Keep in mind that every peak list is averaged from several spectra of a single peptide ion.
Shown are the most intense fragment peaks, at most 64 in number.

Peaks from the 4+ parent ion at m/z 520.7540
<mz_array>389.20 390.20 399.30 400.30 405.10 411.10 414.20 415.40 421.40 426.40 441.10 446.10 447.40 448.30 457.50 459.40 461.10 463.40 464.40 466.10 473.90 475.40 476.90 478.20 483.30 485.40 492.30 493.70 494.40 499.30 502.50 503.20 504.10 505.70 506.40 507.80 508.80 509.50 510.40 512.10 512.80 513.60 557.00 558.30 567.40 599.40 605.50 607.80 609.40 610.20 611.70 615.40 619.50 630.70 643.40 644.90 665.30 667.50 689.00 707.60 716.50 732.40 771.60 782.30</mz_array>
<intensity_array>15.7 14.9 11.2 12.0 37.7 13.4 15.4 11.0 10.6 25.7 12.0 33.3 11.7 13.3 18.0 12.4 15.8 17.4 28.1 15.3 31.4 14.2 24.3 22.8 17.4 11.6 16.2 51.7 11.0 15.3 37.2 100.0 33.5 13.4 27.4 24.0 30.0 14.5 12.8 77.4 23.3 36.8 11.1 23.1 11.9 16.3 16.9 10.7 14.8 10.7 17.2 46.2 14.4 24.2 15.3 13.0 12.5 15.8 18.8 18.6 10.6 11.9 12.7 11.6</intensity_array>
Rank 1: (ac)-SEQHAQGADAVVDLNNELK
Confidence in the match: fairly confident, 90%
Molecular formula: C86H138N26O34; Theoretical neutral mass: 2078.9869 Da; Matched intensity: 15%; Bond coverage: 4 of 18; Protein match: Lysine--tRNA ligase (lysS, P0A8N3); Location: 2-20; Species: Escherichia coli; Order not fixed by the main ion series: S1-A8, D9-L14, E17-K19
Ions assigned: 389.20 -> y3, 503.20 -> y4, 504.10 -> y4 M+1, 615.40 -> y11^2, 732.40 -> b14^2

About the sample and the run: Sampled organism(s): Escherichia coli. Fragmentation type: CID. Fragment masses are of low resolution, good to about 0.5 m/z.